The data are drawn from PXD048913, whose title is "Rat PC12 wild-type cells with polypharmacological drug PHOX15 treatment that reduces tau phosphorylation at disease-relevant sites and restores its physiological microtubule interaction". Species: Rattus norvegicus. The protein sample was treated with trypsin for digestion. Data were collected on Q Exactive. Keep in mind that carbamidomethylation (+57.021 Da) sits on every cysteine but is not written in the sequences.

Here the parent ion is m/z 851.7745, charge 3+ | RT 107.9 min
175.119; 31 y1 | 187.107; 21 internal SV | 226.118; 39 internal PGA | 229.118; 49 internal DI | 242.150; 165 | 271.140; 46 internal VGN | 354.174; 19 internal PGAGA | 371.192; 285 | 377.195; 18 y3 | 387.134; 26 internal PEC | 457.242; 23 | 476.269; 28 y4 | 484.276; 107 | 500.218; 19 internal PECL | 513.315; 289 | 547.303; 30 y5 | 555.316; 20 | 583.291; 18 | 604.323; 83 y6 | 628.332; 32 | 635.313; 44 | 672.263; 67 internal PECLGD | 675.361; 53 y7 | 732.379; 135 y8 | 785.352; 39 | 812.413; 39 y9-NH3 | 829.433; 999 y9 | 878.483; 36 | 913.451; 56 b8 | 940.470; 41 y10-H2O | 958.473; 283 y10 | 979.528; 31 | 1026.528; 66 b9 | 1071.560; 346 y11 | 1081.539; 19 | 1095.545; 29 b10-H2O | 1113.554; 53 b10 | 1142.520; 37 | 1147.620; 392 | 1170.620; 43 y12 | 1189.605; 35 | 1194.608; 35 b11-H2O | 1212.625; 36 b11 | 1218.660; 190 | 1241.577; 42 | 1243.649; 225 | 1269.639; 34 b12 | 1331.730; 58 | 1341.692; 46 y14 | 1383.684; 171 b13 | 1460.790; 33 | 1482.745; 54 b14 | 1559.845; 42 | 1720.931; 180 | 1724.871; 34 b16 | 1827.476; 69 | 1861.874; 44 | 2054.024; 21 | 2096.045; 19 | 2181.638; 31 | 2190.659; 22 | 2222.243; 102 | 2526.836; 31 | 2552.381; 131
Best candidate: LKPECLGDISVGNVLEPGAGAVMAR
How sure: 99%
Elemental formula: C109H185N31O35S2; Monoisotopic mass: 2552.3091 Da; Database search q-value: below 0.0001; From protein: 3-ketoacyl-CoA thiolase A, peroxisomal (Acaa1a, P21775); Taxon: Rattus norvegicus; Precursor neutral mass: 2552.302 Da